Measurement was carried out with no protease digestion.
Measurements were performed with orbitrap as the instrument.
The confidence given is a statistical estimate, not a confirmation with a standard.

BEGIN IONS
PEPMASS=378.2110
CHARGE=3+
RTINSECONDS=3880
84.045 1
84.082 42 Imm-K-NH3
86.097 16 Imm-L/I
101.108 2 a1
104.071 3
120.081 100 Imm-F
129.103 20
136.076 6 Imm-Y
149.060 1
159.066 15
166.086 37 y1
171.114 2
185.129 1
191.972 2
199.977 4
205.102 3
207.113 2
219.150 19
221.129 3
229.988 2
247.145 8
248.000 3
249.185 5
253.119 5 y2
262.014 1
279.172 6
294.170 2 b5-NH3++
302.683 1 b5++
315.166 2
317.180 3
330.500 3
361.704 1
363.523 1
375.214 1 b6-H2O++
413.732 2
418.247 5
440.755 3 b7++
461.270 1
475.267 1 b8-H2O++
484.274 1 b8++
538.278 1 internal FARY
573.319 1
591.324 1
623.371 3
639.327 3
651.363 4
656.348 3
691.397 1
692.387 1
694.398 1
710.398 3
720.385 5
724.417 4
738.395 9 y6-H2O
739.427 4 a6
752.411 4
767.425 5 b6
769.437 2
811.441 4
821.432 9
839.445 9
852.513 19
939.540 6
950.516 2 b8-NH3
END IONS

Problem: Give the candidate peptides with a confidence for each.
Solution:
1. KTFARYLSF 98%

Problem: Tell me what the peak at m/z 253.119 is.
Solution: That's y2 at m/z 253.119, in other words the last 2 residues (SF), charge 1+.

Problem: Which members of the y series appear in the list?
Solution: y1 and y2.

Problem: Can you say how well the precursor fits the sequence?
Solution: Since the calculated m/z is 378.2098, the error works out to +3.1 ppm.